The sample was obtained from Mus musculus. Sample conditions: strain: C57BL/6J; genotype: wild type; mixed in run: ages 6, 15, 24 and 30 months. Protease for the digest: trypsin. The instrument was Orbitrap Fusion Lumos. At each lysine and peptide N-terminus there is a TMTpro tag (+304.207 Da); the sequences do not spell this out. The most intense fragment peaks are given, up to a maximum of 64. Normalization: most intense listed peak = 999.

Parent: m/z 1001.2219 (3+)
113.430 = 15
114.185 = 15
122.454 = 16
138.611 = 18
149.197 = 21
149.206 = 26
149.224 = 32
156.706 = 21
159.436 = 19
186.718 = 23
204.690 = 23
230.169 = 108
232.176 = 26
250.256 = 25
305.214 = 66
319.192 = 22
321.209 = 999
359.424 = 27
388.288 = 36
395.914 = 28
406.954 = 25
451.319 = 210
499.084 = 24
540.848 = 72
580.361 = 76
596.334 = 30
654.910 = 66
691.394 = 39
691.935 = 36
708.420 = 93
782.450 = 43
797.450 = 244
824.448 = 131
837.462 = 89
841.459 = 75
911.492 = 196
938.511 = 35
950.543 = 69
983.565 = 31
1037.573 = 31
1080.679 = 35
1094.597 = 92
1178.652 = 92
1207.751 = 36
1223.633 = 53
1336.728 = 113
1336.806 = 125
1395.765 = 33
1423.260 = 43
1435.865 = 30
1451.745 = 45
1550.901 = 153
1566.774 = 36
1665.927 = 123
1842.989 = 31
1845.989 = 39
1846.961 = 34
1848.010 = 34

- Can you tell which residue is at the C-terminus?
  The residue is lysine (K).

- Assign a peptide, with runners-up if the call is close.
  TKLEQQVDDLEGSLEQEK (0.99)

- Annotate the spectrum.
  305.214 is whole tag; 451.319 is y1+; 540.848 is b4++; 580.361 is y2+; 691.394 is y3-NH3+; 708.420 is y3+; 837.462 is y4+; 950.543 is y5+; 1037.573 is y6+; 1080.679 is b4+; 1094.597 is y7+; 1223.633 is y8+; 1336.728 is y9+; 1336.806 is b6+; 1435.865 is b7+; 1451.745 is y10+; 1550.901 is b8+; 1566.774 is y11+; 1665.927 is b9+

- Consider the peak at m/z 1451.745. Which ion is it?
  The m/z 1451.745 peak is y10+, meaning the last 10 residues (DLEGSLEQEK), charge 1+.